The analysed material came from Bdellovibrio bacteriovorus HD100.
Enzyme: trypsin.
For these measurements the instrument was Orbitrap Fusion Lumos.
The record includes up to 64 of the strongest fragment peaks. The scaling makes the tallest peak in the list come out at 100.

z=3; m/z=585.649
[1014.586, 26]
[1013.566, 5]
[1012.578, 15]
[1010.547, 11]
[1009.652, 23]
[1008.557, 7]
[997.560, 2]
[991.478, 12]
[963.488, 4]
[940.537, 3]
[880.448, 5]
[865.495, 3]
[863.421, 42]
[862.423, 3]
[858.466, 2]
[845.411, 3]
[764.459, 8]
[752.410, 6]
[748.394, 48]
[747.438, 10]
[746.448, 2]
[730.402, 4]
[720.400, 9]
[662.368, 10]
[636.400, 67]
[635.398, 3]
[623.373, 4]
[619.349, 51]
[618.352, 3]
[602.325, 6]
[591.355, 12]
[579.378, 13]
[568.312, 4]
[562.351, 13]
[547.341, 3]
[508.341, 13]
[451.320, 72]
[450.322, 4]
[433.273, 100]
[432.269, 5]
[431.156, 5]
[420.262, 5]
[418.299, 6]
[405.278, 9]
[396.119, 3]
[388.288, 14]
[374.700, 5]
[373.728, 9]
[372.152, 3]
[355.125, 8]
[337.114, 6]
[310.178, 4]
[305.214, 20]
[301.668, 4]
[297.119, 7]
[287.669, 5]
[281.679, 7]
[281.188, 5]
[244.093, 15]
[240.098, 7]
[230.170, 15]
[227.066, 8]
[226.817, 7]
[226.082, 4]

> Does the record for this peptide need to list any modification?
Yes, the following: a TMTpro tag on the N-terminus and a TMTpro tag on K9.

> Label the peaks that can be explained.
451.320 [y1]; 579.378 [y2]; 636.400 [y3]; 764.459 [y4]; 433.273 [b1]; 619.349 [b2]; 748.394 [b3]; 863.421 [b4]; 991.478 [b5]; 562.351 [y2-NH3]; 281.679 [y2-NH3²⁺]; 746.448 [y4-H2O]; 747.438 [y4-NH3]; 602.325 [b2-NH3]; 845.411 [b4-H2O]; 405.278 [a1]; 591.355 [a2]; 720.400 [a3]; 963.488 [a5]; 244.093 [int. DQ]; 372.152 [int. DQQ]; 431.156 [int. WED]; 305.214 [intact tag]

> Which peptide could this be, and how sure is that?
* (tmtpro)-QWEDQQGQK(tmtpro) | 99%

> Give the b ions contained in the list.
b1, b2, b3, b4 and b5.

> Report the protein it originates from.
Single-stranded DNA-binding protein (ssb, Q6MMP4), residues 84 to 92.

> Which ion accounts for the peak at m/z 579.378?
m/z 579.378 is due to y2, that is, the last 2 residues (QK), charge 1+.

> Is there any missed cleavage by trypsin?
None were missed.